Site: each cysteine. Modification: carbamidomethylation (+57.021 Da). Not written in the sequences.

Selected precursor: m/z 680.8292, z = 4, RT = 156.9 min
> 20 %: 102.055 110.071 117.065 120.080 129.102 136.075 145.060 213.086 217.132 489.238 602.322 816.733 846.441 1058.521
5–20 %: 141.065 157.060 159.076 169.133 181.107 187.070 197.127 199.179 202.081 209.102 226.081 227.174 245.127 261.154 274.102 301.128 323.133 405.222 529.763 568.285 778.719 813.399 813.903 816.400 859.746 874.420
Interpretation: SGENSDTYLKPVAHYPDPFLGGNNK
Confidence: good
Precursor neutral mass: 2719.288 Da; Order taken from the database: S1-G2, N4-K10, P11-Y15, P16-D17, P18-F19, G21-N23, N24-K25
Marked peaks: 261.154 = y2, 489.238 = y5, 602.322 = y6, 846.441 = y8, 1058.521 = y10, 529.763 = y10^2, 813.399 = y15^2, 816.400 = y22^3, 145.060 = b2, 274.102 = b3, 129.102 = y1-18, 117.065 = a2, 159.076 = GE-28 internal, 169.133 = PV-28 internal, 181.107 = AH-28 internal, 187.070 = GE internal, 197.127 = PV internal, 202.081 = NS internal, 209.102 = AH internal, 213.086 = PD internal, 217.132 = PF-28 internal, 245.127 = PF internal, 301.128 = HY internal, 405.222 = PVAH internal, 568.285 = PVAHY internal, 102.055 = E immonium, 110.071 = H immonium, 120.080 = F immonium, 136.075 = Y immonium, 813.903 = y15^2 13C, 816.733 = y22^3 13C

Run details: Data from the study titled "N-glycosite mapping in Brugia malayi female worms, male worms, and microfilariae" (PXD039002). organism=Brugia malayi. Sample conditions: material: whole worms; time: adult male; treatment: PNGase F deglycosylation in 18O water; extract: total tryptic peptides (no enrichment). Protein digestion was performed with trypsin. Data were collected on Q Exactive.